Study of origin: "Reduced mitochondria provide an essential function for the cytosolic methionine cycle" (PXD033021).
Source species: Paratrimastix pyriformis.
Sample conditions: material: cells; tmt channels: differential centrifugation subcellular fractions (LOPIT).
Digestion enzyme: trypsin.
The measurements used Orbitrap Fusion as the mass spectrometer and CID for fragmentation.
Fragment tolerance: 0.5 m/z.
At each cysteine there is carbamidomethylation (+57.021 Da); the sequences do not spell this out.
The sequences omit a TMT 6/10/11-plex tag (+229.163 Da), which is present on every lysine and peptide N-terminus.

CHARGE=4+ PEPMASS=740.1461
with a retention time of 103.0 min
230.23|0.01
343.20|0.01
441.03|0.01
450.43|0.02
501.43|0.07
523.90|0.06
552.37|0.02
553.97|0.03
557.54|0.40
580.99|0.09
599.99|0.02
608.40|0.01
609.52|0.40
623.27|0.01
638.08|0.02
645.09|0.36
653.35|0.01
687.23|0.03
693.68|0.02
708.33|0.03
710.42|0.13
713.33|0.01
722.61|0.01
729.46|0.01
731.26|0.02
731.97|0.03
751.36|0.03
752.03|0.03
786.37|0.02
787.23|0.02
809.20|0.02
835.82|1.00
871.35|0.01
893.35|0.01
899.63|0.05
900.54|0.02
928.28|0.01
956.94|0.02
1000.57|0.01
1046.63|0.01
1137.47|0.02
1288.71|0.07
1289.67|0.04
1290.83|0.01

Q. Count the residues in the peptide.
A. Its length is 26 residues.

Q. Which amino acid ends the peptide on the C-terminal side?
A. Lysine, written K.

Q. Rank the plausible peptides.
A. NVDDLLM[Oxidation]GGGAPAPVAQPEAPAHAGK, probability 0.99

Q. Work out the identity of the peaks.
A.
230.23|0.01 ?
343.20|0.01 ?
441.03|0.01 ?
450.43|0.02 ?
501.43|0.07 y13+++
523.90|0.06 b7++
552.37|0.02 b8++
553.97|0.03 y9++
557.54|0.40 y15+++
580.99|0.09 b9++ or y16+++
599.99|0.02 ?
608.40|0.01 ?
609.52|0.40 b10++
623.27|0.01 ?
638.08|0.02 ?
645.09|0.36 b11++
653.35|0.01 ?
687.23|0.03 y20+++
693.68|0.02 ?
708.33|0.03 ?
710.42|0.13 ?
713.33|0.01 ?
722.61|0.01 ?
729.46|0.01 ?
731.26|0.02 ?
731.97|0.03 ?
751.36|0.03 y13++
752.03|0.03 ?
786.37|0.02 ?
787.23|0.02 ?
809.20|0.02 ?
835.82|1.00 y15++
871.35|0.01 ?
893.35|0.01 ?
899.63|0.05 ?
900.54|0.02 ?
928.28|0.01 ?
956.94|0.02 y19++
1000.57|0.01 ?
1046.63|0.01 ?
1137.47|0.02 ?
1288.71|0.07 ?
1289.67|0.04 ?
1290.83|0.01 ?

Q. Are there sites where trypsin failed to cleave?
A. No missed sites.

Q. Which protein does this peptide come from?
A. 60S acidic ribosomal protein P1 (PAPYR_11748, A0ABQ8U5K9), residues 55 to 80.